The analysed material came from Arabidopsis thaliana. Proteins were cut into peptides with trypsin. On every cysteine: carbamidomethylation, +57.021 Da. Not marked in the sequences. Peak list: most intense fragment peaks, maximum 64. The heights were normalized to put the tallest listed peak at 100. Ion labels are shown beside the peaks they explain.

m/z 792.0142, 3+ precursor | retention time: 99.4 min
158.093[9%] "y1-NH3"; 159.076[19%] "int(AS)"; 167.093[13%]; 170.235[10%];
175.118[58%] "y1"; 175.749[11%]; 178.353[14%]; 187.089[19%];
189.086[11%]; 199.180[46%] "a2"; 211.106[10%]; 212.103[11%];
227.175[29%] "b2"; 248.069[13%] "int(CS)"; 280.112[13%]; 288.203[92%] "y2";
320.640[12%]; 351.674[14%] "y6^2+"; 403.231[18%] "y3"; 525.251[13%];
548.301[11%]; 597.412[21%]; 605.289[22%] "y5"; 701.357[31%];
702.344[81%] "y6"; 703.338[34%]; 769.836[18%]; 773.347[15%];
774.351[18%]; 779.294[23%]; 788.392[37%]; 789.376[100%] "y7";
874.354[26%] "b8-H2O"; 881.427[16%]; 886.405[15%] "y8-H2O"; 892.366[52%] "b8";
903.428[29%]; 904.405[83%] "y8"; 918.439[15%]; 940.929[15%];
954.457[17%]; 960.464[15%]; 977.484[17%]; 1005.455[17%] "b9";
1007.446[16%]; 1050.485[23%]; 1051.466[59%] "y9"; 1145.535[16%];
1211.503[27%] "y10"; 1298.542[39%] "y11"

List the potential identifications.
LISDCSSEIASCFDSPSDN(deam)LR
Confidence in the match: almost certain
Lower-ranked matches: none